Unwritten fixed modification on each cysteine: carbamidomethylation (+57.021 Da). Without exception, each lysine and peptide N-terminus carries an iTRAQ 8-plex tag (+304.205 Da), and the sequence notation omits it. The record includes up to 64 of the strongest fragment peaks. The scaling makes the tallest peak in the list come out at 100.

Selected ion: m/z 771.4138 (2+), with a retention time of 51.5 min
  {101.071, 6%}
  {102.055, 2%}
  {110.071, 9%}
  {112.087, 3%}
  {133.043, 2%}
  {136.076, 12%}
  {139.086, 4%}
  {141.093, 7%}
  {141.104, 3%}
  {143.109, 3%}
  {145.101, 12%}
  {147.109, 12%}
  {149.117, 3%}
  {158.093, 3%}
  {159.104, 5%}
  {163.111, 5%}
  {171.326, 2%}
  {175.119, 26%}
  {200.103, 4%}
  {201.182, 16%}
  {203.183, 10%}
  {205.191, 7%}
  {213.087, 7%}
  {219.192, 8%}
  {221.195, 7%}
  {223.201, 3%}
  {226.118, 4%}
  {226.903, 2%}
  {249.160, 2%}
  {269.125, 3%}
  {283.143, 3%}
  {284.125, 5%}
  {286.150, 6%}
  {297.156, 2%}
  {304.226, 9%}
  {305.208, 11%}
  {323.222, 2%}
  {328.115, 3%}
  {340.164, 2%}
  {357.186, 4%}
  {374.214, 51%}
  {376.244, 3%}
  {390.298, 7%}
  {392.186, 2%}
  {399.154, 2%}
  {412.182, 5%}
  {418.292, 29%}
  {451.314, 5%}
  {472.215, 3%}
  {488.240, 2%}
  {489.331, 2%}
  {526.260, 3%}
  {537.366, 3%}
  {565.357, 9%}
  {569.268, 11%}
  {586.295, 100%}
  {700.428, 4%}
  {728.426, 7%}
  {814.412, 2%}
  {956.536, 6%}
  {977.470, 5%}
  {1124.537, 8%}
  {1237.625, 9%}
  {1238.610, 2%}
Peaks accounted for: 175.12 is y1; 374.21 is y3; 586.30 is y5; 814.41 is y7; 977.47 is y8; 1124.54 is y9; 418.29 is b1; 728.43 is b3; 956.54 is b5; 158.09 is y1-NH3; 286.15 is y2-NH3; 357.19 is y3-NH3; 472.22 is y4-NH3; 569.27 is y5-NH3; 390.30 is a1; 537.37 is a2; 700.43 is a3; 200.10 is internal-AQ; 213.09 is internal-DP; 284.13 is internal-PDA; 328.12 is internal-DPD; 412.18 is internal-PDAQ; 101.07 is immonium Q; 112.09 is immonium R-NH3; 136.08 is immonium Y
Candidate: LFYLDPDAQR 0.99
PTMs: only the fixed ones | Elemental formula: C64[13C]7H108N17[15N]O20 | Calculated monoisotopic mass: 1540.8192 Da | Precursor error: -4.0 ppm | Matched intensity: 61% | Bonds covered: 6 of 9 | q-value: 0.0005 | Measured neutral mass: 1540.813 Da | Order taken from the database: L4-D5, P6-D7, A8-Q9

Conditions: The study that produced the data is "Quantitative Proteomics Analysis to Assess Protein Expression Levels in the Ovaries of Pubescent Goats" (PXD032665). The sample was obtained from Capra hircus. Digestion enzyme: trypsin. For these measurements the instrument was Q Exactive HF.